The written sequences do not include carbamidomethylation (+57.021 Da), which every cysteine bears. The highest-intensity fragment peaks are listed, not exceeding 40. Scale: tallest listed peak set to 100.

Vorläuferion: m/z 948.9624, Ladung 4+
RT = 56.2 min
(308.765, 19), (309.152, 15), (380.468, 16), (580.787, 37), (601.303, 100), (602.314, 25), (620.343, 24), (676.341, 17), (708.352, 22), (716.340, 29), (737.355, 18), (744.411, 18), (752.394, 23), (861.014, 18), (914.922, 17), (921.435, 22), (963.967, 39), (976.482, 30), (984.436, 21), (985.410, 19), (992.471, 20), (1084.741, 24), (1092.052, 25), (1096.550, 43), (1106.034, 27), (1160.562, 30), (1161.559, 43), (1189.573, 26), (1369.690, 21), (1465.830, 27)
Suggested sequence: DRSHAAGGMTPPAALTPSHAPSVPAPSAPAAGSAAM(+15.99)NINK (0.60); or something else (0.40)
Peak labels:
580.787,y12²⁺
676.341,y15-CH4SO²⁺
708.352,y15²⁺
737.355,b23³⁺
921.435,y9
963.967,b20²⁺
984.436,b10
992.471,y10
1160.562,y12
1161.559,y12+i
1189.573,b25²⁺

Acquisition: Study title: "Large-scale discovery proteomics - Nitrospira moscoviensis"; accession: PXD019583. Species sampled: Nitrospira moscoviensis. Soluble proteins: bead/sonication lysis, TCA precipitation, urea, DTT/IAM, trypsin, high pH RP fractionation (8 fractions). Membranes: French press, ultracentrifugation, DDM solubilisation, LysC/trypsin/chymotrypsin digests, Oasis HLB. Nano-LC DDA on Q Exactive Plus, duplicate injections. Experimental condition: run type: fraction series; strain: M-1; genome: NZ_CP011801.1; material: cells; medium: NOB mineral salts medium with nitrite; setting: membrane bioreactor, steady state; extract: soluble protein fraction, high pH reversed-phase fractionated; fraction: high pH fraction 6. Digest: trypsin.